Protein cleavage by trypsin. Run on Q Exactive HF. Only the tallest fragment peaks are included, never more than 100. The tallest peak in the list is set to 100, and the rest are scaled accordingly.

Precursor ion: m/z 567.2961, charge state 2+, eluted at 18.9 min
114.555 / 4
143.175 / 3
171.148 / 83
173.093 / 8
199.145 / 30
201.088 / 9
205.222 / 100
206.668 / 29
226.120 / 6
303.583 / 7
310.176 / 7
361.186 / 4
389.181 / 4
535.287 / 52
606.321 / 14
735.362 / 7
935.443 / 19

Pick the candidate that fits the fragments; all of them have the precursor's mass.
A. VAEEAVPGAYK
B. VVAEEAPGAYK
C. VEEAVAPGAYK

Choose B, VVAEEAPGAYK. Matches (b and y ions) = 2 for A, 6 for B and 3 for C.

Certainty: 0.99
Marked peaks: 171.148 [a2] | 173.093 [internal AE-CO] | 199.145 [b2] | 201.088 [internal AE] | 226.120 [internal APG] | 310.176 [y2] | 389.181 [internal PGAY] | 535.287 [y5] | 606.321 [y6] | 735.362 [y7] | 935.443 [y9]